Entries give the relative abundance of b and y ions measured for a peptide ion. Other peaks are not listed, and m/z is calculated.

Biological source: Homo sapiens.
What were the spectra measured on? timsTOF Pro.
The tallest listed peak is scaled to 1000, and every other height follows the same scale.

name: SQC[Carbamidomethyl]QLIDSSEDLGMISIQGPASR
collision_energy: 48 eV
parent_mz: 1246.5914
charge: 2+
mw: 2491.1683
peaks:
  932.414: 726  # b8+
  815.437: 669  # y8+
  730.355: 726  # b6+
  728.405: 306  # y7+
  617.271: 1000  # b5+
  615.321: 839  # y6+
  487.262: 492  # y5+
  430.241: 807  # y4+

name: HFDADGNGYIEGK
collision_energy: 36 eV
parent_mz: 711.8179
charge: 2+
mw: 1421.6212
peaks:
  1285.570: 384  # y12+
  1276.523: 491  # b12+
  1219.501: 589  # b11+
  1138.501: 643  # y11+
  1090.459: 1000  # b10+
  1023.474: 473  # y10+
  977.375: 581  # b9+
  952.437: 393  # y9+
  837.410: 259  # y8+
  814.311: 938  # b8+
  586.226: 643  # b5+
  471.199: 214  # b4+
  333.177: 491  # y3+
  285.135: 581  # b2+

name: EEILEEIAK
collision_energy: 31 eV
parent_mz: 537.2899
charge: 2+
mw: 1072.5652
peaks:
  927.467: 779  # b8+
  856.430: 557  # b7+
  815.487: 458  # y7+
  702.403: 855  # y6+
  614.303: 847  # b5+
  589.319: 740  # y5+
  485.261: 450  # b4+
  460.277: 191  # y4+
  372.177: 1000  # b3+
  331.234: 473  # y3+

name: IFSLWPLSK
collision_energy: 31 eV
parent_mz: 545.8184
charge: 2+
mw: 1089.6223
peaks:
  977.545: 708  # y8+
  830.477: 310  # y7+
  630.361: 646  # y5+
  444.282: 894  # y4+
  348.192: 1000  # b3+

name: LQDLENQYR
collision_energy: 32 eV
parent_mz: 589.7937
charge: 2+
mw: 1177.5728
peaks:
  1065.496: 796  # y8+
  937.437: 718  # y7+
  822.410: 699  # y6+
  709.326: 612  # y5+
  580.284: 1000  # y4+

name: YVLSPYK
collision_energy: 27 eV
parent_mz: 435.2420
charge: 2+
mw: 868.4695
peaks:
  706.413: 663  # y6+
  607.345: 951  # y5+
  560.308: 364  # b5+
  494.261: 130  # y4+
  407.229: 315  # y3+
  310.176: 1000  # y2+

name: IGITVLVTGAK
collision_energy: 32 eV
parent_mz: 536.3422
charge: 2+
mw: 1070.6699
peaks:
  958.593: 340  # y10+
  854.535: 328  # b9+
  788.488: 598  # y8+
  687.440: 176  # y7+
  588.372: 1000  # y6+
  484.313: 705  # b5+
  275.171: 271  # y3+

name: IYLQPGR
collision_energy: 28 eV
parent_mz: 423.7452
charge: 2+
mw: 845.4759
peaks:
  733.399: 1000  # y6+
  570.336: 558  # y5+
  457.252: 625  # y4+
  390.239: 160  # b3+
  329.193: 181  # y3+
  277.155: 104  # b2+

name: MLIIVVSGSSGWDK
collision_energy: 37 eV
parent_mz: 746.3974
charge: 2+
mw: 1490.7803
peaks:
  1247.663: 133  # y12+
  1134.579: 1000  # y11+
  1021.495: 426  # y10+
  922.427: 915  # y9+
  823.358: 825  # y8+
  736.326: 691  # y7+
  679.305: 298  # y6+
  592.273: 229  # y5+
  570.368: 894  # b5+
  505.241: 335  # y4+
  471.300: 542  # b4+
  448.219: 324  # y3+
  358.216: 702  # b3+
  245.132: 378  # b2+

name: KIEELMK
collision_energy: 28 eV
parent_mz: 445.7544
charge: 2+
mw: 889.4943
peaks:
  762.407: 1000  # y6+
  649.323: 371  # y5+
  613.356: 409  # b5+
  520.280: 656  # y4+
  500.271: 516  # b4+
  391.237: 274  # y3+
  371.229: 495  # b3+
  278.153: 511  # y2+
  242.186: 511  # b2+